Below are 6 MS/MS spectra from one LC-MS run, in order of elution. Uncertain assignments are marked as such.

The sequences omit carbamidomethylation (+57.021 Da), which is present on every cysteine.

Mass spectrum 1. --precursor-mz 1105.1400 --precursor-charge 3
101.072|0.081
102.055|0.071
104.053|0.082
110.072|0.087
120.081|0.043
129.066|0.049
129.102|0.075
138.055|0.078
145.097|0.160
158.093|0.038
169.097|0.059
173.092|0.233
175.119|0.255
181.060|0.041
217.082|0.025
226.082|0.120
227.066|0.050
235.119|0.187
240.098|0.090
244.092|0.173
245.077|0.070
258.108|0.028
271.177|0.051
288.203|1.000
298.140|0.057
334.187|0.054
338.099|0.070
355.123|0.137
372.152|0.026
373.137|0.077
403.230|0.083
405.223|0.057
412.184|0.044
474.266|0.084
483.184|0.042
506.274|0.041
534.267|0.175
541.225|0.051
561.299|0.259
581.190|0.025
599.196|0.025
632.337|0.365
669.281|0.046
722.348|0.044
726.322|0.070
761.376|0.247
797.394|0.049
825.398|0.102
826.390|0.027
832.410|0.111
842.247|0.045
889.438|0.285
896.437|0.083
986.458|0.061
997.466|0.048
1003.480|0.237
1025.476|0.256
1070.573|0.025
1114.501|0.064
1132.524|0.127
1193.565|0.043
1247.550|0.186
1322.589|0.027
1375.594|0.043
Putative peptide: TAMSTPHVAEPAEN(deam)EQDEQDENGAEASADLR
Confidence in the match: tentative
Other candidates: TAMSTPHVAEPAENEQ(deam)DEQDENGAEASADLR (tentative); TAMSTPHVAEPAENEQDEQ(deam)DENGAEASADLR (speculative)
Species: Homo sapiens; Neutral mass: 3312.398 Da
Annotated peaks (top candidate): {"175.119": "y1", "288.203": "y2", "403.230": "y3", "474.266": "y4", "561.299": "y5", "632.337": "y6", "761.376": "y7", "832.410": "y8", "889.438": "y9", "1003.480": "y10", "1132.524": "y11", "1247.550": "y12", "1375.594": "y13", "173.092": "b2", "726.322": "b7", "825.398": "b8", "896.437": "b9", "1025.476": "b10", "1193.565": "b12", "1322.589": "b13", "158.093": "y1-NH3", "271.177": "y2-NH3", "986.458": "y10-NH3", "1114.501": "y11-H2O", "145.097": "a2", "797.394": "a8", "129.066": "int. GA", "169.097": "int. PA", "217.082": "int. EN(deam)-CO", "227.066": "int. EN(deam)-H2O", "235.119": "int. PH", "240.098": "int. EQ-H2O", "244.092": "int. QD", "245.077": "int. EN(deam)", "258.108": "int. EQ", "298.140": "int. AEP", "334.187": "int. PHV", "355.123": "int. N(deam)EQ-H2O", "372.152": "int. ENGA", "373.137": "int. N(deam)EQ", "405.223": "int. PHVA", "534.267": "int. PHVAE", "101.072": "immonium Q", "102.055": "immonium E", "104.053": "immonium M", "110.072": "immonium H"}

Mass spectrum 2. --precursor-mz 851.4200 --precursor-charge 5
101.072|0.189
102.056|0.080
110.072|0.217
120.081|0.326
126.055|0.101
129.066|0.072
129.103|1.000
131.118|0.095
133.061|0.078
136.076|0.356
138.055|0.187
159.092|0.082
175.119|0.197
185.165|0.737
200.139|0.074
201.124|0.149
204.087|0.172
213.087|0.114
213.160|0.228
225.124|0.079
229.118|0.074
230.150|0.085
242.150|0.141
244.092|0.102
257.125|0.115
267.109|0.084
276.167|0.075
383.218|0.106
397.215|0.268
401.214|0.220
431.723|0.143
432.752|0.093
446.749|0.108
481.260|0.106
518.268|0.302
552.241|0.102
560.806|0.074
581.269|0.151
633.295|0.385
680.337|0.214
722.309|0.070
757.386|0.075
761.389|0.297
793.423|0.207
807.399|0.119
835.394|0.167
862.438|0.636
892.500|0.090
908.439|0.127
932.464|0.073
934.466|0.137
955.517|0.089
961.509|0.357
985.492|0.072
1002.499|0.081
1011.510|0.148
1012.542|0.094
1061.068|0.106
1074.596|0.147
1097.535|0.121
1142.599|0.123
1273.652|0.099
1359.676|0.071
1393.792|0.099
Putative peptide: IVKADEHVIDQGDDGDN(deam)FYVIERGTYDILVTKDNQTR
Confidence in the match: good
Other candidates: nothing close
Modified residues: deamidation on N17; Chemical formula: C184H286N50O66; Precursor error: +1.8 ppm; Species: Homo sapiens; Neutral mass: 4252.064 Da
Annotated peaks: {"175.119": "y1", "276.167": "y2", "518.268": "y4", "633.295": "y5", "761.389": "y6", "862.438": "y7", "431.723": "y7^2", "961.509": "y8", "481.260": "y8^2", "1074.596": "y9", "1061.068": "y18^2", "1142.599": "y19^2", "1273.652": "y21^2", "1359.676": "y23^2", "213.160": "b2", "793.423": "b7", "397.215": "b7^2", "892.500": "b8", "446.749": "b8^2", "560.806": "b10^2", "185.165": "a2", "200.139": "int. KA", "201.124": "int. VT", "229.118": "int. ID", "230.150": "int. TK", "244.092": "int. DQ", "267.109": "int. EH", "101.072": "immonium Q", "102.056": "immonium E", "110.072": "immonium H", "120.081": "immonium F", "136.076": "immonium Y"}

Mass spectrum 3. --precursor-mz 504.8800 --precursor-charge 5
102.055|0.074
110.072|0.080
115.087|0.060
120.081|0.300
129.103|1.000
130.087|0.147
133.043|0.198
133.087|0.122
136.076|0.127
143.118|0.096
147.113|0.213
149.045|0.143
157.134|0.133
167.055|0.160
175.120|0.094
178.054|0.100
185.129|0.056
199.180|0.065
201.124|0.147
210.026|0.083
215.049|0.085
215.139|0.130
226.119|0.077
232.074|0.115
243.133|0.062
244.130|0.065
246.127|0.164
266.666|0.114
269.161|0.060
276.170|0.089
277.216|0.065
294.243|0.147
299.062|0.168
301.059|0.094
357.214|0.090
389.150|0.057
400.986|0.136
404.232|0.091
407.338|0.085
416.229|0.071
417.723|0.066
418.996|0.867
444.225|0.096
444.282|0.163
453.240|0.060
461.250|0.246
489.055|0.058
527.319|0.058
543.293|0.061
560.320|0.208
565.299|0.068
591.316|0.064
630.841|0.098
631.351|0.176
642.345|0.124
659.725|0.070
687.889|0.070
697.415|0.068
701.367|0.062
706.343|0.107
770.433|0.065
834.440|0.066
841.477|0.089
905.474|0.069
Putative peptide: KFQGVACLDKLIELAKDM(ox)PSLK
Confidence in the match: good
Other candidates: nothing close
Modified residues: oxidation on M18; Chemical formula: C112H190N28O33S2; Precursor error: +5.7 ppm; Species: Homo sapiens; Neutral mass: 2519.364 Da
Annotated peaks: {"147.113": "y1", "444.282": "y4", "591.316": "y5", "706.343": "y6", "834.440": "y7", "417.723": "y7^2", "905.474": "y8", "453.240": "y8^2", "276.170": "b2", "404.232": "b3", "461.250": "b4", "560.320": "b5", "631.351": "b6", "630.841": "b11^2", "129.103": "y1-H2O", "130.087": "y1-NH3", "527.319": "y5-CH4SO", "642.345": "y6-CH4SO", "841.477": "y8-CH4SO", "444.225": "b4-NH3", "543.293": "b5-NH3", "565.299": "b10-H2O^2", "357.214": "int. LDK", "389.150": "int. CLD", "102.055": "immonium E", "120.081": "immonium F", "133.043": "immonium C(cam)"}

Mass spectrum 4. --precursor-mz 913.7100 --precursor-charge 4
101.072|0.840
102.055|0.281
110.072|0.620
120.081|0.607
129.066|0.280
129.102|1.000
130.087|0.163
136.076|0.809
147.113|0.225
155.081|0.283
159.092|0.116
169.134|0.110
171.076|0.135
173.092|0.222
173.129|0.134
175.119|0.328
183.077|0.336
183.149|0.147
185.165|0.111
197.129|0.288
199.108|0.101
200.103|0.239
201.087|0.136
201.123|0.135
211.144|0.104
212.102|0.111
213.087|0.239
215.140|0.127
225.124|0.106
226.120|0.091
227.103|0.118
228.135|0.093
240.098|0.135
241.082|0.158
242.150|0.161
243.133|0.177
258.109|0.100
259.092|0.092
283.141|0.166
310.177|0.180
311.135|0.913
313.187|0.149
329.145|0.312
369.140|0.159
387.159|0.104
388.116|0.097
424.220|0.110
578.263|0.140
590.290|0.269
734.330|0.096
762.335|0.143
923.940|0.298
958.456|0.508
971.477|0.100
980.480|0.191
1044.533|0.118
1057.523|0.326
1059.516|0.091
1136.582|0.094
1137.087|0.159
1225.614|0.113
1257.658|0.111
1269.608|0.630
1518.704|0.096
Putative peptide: EAQLEEQFYLQALKLPNQTHPDVPVGDESQAR as its M+1 isotope
Confidence in the match: good
Other candidates: nothing close
Modified residues: none; Chemical formula: C160H248N44O54; Species: Homo sapiens; Neutral mass: 3650.811 Da (M+1 peak)
Annotated peaks: {"175.119": "y1", "590.290": "y5", "762.335": "y7", "958.456": "y9", "1057.523": "y10", "1269.608": "y12", "923.940": "y17^2", "980.480": "y18^2", "1044.533": "y19^2", "1136.582": "y21^2", "201.087": "b2", "329.145": "b3", "578.263": "y11-NH3^2", "971.477": "y18-H2O^2", "183.077": "b2-H2O", "311.135": "b3-H2O", "424.220": "b4-H2O", "102.055": "a1", "173.092": "a2", "169.134": "int. VP-CO", "183.149": "int. LP-CO", "197.129": "int. VP", "200.103": "int. AQ", "211.144": "int. LP", "212.102": "int. PN", "213.087": "int. PD", "215.140": "int. LE-CO", "225.124": "int. LE-H2O", "240.098": "int. EQ-H2O", "241.082": "int. EE-H2O", "242.150": "int. QL", "243.133": "int. LE", "258.109": "int. EQ", "259.092": "int. EE", "313.187": "int. AQL", "101.072": "immonium Q", "110.072": "immonium H", "120.081": "immonium F", "136.076": "immonium Y", "1137.087": "y21^2 iso1"}

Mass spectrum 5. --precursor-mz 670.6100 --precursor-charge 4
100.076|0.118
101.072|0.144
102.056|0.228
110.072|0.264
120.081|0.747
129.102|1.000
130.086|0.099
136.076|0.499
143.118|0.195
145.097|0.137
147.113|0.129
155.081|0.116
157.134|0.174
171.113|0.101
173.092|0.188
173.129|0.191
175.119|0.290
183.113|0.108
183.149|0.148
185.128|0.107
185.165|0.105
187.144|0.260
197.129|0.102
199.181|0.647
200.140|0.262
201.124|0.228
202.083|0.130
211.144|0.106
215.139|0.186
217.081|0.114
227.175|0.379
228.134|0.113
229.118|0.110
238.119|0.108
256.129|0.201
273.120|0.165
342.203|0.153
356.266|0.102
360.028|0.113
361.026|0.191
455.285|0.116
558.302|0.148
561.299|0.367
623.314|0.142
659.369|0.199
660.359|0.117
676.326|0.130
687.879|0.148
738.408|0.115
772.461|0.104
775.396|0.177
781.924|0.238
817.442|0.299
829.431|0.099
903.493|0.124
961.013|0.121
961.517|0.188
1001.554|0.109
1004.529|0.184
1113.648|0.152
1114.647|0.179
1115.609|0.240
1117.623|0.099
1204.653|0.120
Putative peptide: ATTLSNAVSSLASTGLSLTKVDEREK as its M+1 isotope
Confidence in the match: fair
Other candidates: ATTLSN(deam)AVSSLASTGLSLTKVDEREK (speculative)
Species: Homo sapiens; Neutral mass: 2678.411 Da (M+1 peak)
Annotated peaks (top candidate): {"147.113": "y1", "561.299": "y4", "676.326": "y5", "775.396": "y6", "903.493": "y7", "1004.529": "y8", "1117.623": "y9", "1204.653": "y10", "659.369": "y11^2", "687.879": "y12^2", "738.408": "y13^2", "781.924": "y14^2", "817.442": "y15^2", "961.013": "y18^2", "173.092": "b2", "129.102": "y1-H2O", "130.086": "y1-NH3", "1001.554": "y19-H2O^2", "155.081": "b2-H2O", "256.129": "b3-H2O", "145.097": "a2", "273.120": "int. SNA", "102.056": "immonium E", "961.517": "y18^2 iso1"}

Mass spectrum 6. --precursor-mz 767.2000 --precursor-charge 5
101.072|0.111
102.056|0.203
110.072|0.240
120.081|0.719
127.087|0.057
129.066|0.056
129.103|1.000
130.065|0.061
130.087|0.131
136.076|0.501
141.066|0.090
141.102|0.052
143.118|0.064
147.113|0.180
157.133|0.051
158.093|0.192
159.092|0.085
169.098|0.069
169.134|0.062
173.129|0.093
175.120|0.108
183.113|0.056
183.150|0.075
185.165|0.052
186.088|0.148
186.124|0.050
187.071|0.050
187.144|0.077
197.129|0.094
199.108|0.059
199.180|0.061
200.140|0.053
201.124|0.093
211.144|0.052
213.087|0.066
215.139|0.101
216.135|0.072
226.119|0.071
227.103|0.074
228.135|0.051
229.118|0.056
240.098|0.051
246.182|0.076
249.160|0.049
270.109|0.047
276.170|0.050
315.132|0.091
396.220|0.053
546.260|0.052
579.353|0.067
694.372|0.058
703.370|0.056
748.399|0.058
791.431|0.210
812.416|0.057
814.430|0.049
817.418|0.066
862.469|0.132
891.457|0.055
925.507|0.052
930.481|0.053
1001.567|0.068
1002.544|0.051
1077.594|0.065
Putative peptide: NAELKFNFGEEEFKFPPKDGFVALSKAPDGYIVK
Confidence in the match: good
Other candidates: nothing close
Modified residues: none; Chemical formula: C181H267N41O51; Precursor error: +2.0 ppm; Species: Homo sapiens; Neutral mass: 3830.964 Da
Annotated peaks: {"147.113": "y1", "246.182": "y2", "579.353": "y5", "694.372": "y6", "791.431": "y7", "396.220": "y7^2", "862.469": "y8", "1077.594": "y10", "1001.567": "y19^2", "186.088": "b2", "315.132": "b3", "703.370": "b6", "817.418": "b7", "129.103": "y1-H2O", "130.087": "y1-NH3", "158.093": "a2", "270.109": "int. PDG", "546.260": "int. PDGYI", "102.056": "immonium E", "120.081": "immonium F", "136.076": "immonium Y"}

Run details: Material from Homo sapiens was analysed. Recorded for this sample: material: peripheral blood mononuclear cells; treatment: inflammatory stimulation; extract: nuclear proteins; method: Q Exactive LC-MS/MS. Proteins were subjected to digestion with trypsin. MS/MS fragmentation: HCD.